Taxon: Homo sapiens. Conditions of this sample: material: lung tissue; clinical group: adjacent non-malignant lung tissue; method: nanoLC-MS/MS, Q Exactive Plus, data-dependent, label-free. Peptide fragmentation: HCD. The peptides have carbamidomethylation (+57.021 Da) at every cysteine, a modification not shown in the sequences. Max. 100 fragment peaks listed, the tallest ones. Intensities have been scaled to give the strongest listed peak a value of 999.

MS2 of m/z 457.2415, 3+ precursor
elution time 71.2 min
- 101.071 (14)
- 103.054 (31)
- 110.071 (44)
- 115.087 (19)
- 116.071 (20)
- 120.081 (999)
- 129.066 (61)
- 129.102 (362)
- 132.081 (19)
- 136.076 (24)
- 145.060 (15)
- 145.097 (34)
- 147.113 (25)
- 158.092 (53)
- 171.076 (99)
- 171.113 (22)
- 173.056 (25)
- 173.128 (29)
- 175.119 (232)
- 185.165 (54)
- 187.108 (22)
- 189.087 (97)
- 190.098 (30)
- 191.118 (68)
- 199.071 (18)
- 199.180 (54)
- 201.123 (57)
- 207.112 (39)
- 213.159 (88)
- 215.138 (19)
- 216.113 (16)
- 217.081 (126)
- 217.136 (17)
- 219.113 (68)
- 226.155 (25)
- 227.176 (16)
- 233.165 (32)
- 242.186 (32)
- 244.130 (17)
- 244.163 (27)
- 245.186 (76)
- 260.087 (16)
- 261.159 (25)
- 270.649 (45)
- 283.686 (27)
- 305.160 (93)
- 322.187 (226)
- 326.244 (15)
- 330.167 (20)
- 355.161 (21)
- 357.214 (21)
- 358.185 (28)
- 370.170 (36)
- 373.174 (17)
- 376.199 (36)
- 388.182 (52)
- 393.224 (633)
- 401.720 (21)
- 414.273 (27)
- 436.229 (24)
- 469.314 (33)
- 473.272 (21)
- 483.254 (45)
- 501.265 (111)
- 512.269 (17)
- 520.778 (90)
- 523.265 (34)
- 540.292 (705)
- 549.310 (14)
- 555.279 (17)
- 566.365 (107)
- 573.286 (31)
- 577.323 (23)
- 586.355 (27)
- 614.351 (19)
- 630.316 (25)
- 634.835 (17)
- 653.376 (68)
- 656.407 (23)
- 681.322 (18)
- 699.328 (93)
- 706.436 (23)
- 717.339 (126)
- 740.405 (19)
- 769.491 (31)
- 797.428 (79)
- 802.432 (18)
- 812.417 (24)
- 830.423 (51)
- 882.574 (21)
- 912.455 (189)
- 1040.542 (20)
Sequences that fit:
1. TDLKN[+0.9840]GSLFAFR	near certain
Modifications: deamidation on N5
Calculated monoisotopic mass: 1368.7038 Da
Precursor mass error: -0.8 ppm
Observed mass: 1368.703 Da
Residues whose order the peaks leave open: none
Peaks accounted for: imm. F (120.081); y4 (540.292); y3 (393.224); y1 (175.119); y2 (322.187); y8 (912.455); b2 (217.081); b7 (717.339); a2 (189.087); y2-NH3 (305.160); b7-H2O (699.328); y9++ (520.778); y7 (797.428); internal FA-CO (191.118); y5 (653.376); internal FA (219.113); internal SL (201.123); y1-NH3 (158.092); internal KN[+0.9840]GS (388.182); b8 (830.423); y4++ (270.649); y3-NH3 (376.199); y4-NH3 (523.265); internal LF-CO (233.165); internal LK (242.186); b5 (573.286); internal SL-CO (173.128); internal N[+0.9840]G (173.056); internal LF (261.159); b8-H2O (812.417); y10++ (577.323); internal DLK (357.214); b3 (330.167); y9 (1040.542); y6 (740.405); a8 (802.432); b2-H2O (199.071); internal N[+0.9840]GSL (373.174); y9-NH3++ (512.269); b5-H2O (555.279); y11++ (634.835); internal KN[+0.9840] (244.130); internal N[+0.9840]GS (260.087); internal GS (145.060)